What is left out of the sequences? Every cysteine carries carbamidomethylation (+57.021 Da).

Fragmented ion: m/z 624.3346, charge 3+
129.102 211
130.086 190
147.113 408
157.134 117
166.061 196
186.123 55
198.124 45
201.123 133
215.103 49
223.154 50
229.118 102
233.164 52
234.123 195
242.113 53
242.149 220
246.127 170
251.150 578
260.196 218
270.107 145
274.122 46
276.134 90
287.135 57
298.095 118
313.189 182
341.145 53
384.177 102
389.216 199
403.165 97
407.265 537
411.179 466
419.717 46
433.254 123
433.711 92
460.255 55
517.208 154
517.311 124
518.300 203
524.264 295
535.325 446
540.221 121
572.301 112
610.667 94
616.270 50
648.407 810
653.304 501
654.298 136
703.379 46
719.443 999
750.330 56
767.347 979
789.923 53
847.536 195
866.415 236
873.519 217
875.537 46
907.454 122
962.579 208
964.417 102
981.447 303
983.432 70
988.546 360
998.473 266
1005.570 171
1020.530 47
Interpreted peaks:
* 147.113 = y1
* 260.196 = y2
* 407.265 = y3
* 535.325 = y4
* 648.407 = y5
* 719.443 = y6
* 1005.570 = y8
* 251.150 = b2
* 411.179 = b3
* 524.264 = b4
* 653.304 = b5
* 767.347 = b6
* 384.177 = b6++
* 866.415 = b7
* 433.711 = b7++
* 981.447 = b8
* 129.102 = y1-H2O
* 130.086 = y1-NH3
* 517.311 = y4-H2O
* 518.300 = y4-NH3
* 873.519 = y7-NH3
* 988.546 = y8-NH3
* 750.330 = b6-NH3
* 964.417 = b8-NH3
* 223.154 = a2
* 215.103 = VD internal
* 242.149 = LQ internal
* 246.127 = CL-CO internal
* 274.122 = CL internal
* 276.134 = QF internal
* 287.135 = DK(carb) internal
* 298.095 = HC internal
* 313.189 = ALQ internal
* 389.216 = LQF internal
* 403.165 = CLE internal
* 460.255 = ALQF internal
* 517.208 = CLEN internal
* 540.221 = HCLE internal
ID: IHCLENVDK(carb)ALQFLK (99%)
Modifications: carbamylation on K9
Molecular formula: C83H135N23O24S
Calculated mass: 1869.9771 Da
Intensity explained: 79%
Bonds covered: 13 of 14
Observed mass: 1869.982 Da
Stretches of unproven order: I1-H2

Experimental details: Organism(s): Homo sapiens. The proteins were cleaved with trypsin. Fragmentation mode: HCD.